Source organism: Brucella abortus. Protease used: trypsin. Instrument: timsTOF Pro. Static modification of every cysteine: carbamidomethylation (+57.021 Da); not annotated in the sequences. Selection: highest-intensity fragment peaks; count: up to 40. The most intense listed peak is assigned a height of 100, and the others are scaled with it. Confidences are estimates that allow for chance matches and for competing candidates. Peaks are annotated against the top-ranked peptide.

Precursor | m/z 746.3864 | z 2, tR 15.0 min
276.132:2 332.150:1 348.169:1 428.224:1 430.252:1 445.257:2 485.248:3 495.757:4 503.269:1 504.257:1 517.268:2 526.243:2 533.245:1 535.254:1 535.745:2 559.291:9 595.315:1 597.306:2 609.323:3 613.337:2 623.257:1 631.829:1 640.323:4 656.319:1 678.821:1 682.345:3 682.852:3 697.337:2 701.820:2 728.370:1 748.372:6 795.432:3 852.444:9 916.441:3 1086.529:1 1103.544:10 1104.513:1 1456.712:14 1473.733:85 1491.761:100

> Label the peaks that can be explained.
b2 at 276.132, y4-NH3 at 428.224, y4 at 445.257, b4-H2O at 485.248, b4 at 503.269, y5 at 559.291, b5 at 640.323, y12 2+ at 682.345, y12 2+ 13C at 682.852, b6 at 697.337, y7 at 795.432, y8 at 852.444, b8-NH3 at 916.441, y10-NH3 at 1086.529, y10 at 1103.544, parent at 1491.761

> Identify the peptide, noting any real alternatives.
{"QFINHGHVNVNGR": "99%"}

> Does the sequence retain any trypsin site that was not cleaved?
No missed sites.

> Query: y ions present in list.
y4, y5, y7, y8, y10 and y12.

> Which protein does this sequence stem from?
Small ribosomal subunit protein uS4 (rpsD, Q57DS5), residues 114 to 126.

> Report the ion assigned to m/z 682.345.
The peak at m/z 682.345 is y12 2+: the last 12 residues (FINHGHVNVNGR), charge 2+.